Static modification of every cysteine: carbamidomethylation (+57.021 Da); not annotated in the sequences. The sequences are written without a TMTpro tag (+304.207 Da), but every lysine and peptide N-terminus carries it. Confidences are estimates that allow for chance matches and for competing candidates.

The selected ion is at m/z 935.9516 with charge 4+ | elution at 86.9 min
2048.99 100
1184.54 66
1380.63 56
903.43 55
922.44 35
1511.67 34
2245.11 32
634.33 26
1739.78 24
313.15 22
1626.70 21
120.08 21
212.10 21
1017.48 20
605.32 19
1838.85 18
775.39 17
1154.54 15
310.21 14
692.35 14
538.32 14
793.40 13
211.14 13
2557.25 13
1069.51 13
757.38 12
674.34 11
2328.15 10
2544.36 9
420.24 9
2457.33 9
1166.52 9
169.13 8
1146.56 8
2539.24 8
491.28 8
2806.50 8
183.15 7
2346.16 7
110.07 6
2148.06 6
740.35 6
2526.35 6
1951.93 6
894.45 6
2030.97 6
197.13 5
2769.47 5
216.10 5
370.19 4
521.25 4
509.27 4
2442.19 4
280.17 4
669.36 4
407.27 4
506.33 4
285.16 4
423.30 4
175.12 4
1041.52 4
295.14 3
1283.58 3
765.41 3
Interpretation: DANSTEFDPNTPVPLVIDMPEHNPGDLGGTMR [99%]
Mods: only the fixed ones
Chemical formula: C154[13C]7H251N41[15N]2O55S2
Calculated monoisotopic mass: 3739.7783 Da
Precursor mass error: -0.3 ppm
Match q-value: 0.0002
Organism: Rattus norvegicus
Fragment annotation:
| m/z | ion |
|---|---|
| 2048.99 | y19 |
| 1184.54 | b8 |
| 1380.63 | y13 |
| 903.43 | y9 |
| 922.44 | b6 |
| 1511.67 | y14 |
| 2245.11 | y21 |
| 634.33 | y6 |
| 1739.78 | y16 |
| 313.15 | int(PNT) |
| 1626.70 | y15 |
| 120.08 | immonium F |
| 212.10 | int(PN) |
| 1017.48 | y10 |
| 605.32 | b3 |
| 1838.85 | y17 |
| 775.39 | b5-H2O |
| 1154.54 | y11 |
| 310.21 | int(VPL) |
| 692.35 | b4 |
| 538.32 | int(PLVID) |
| 793.40 | b5 |
| 211.14 | int(PL) |
| 2557.25 | y24 |
| 1069.51 | b7 |
| 674.34 | b4-H2O |
| 2328.15 | y22-H2O |
| 420.24 | b1 |
| 1166.52 | b8-H2O |
| 169.13 | int(PV-CO) |
| 2539.24 | y24-H2O |
| 491.28 | b2 |
| 183.15 | int(PL-CO) |
| 2346.16 | y22 |
| 110.07 | immonium H |
| 2148.06 | y20 |
| 1951.93 | y18 |
| 894.45 | a6 |
| 2030.97 | y19-H2O |
| 197.13 | int(PV) |
| 216.10 | int(NT) |
| 521.25 | y5 |
| 509.27 | int(PNTPV) |
| 2442.19 | y23-H2O |
| 669.36 | int(PLVIDM) |
| 407.27 | int(PVPL) |
| 506.33 | int(PVPLV) |
| 423.30 | int(PLVI) |
| 175.12 | y1 |
| 1041.52 | a7 |
| 295.14 | int(PNT-H2O) |
| 1283.58 | y12 |
| 765.41 | a5 |

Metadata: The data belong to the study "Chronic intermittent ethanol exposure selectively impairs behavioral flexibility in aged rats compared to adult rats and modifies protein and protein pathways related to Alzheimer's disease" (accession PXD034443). The analysed material came from Rattus norvegicus. The sample: material: hippocampus; time: young adult (8 weeks old at start); tmt mix: ethanol gavage and water gavage rats; fraction: 14. For digestion, trypsin was used. The instrument in this experiment was Q Exactive HF.